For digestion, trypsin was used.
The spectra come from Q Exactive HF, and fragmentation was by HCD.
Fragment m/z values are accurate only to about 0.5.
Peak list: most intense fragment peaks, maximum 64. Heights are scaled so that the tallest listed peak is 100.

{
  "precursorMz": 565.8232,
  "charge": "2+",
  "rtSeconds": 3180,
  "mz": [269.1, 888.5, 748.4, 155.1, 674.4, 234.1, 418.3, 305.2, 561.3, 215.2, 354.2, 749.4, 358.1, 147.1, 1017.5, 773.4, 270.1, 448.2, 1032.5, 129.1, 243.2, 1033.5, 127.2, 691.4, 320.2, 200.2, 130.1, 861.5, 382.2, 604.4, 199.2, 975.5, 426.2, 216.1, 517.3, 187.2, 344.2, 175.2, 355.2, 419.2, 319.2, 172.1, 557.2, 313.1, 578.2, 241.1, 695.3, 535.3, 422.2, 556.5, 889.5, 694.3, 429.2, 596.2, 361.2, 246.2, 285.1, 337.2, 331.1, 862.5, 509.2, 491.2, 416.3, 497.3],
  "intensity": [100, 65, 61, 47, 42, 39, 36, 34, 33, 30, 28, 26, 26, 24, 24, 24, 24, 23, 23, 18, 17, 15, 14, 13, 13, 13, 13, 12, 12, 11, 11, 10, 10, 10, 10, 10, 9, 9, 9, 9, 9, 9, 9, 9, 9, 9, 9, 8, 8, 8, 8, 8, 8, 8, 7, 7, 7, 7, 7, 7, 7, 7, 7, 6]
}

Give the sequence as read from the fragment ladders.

For the precursor at m/z 565.8232 in charge state 2+, the neutral mass is 1129.632 Da.

Start at 19.018 (water plus a proton) and follow the y series from the C-terminus:
y1 175.2: +156.2 = R
y? 361.2: +186.0 = a gap that may be W, or A + D, or E + G, or S + V (this step gives no order)
y? 448.2: +87.0 = S
y? 561.3: +113.1 = L/I
y? 674.4: +113.1 = L/I
y? 773.4: +99.0 = V
y? 888.5: +115.1 = D
y? 1017.5: +129.0 = E
The whole peptide (MH+) lies 113.1 above the last y ion, matching L/I

The b series goes from the N-terminus, and its starting value is a proton (1.007):
b2 243.2: +242.2 = a gap that may be E + L/I, or K/Q + N (this step gives no order)
b3 358.1: +114.9 = D

Putting the steps together: LEDVLLS[186.0]R. This is not a full sequence. I and L are not distinguished.

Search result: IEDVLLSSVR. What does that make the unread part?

SV weighs 186.100, for the gap of 186.0.
Whole peptide: calculated 1129.634 Da, measured 1129.632.

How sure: 0.99
Annotation:
* 888.5 = y8
* 674.4 = y6
* 561.3 = y5
* 215.2 = a2
* 358.1 = b3
* 1017.5 = y9
* 773.4 = y7
* 448.2 = y4
* 243.2 = b2
* 344.2 = y3-NH3
* 175.2 = y1
* 889.5 = y8 isotope
* 429.2 = a4
* 361.2 = y3
* 509.2 = y9^2+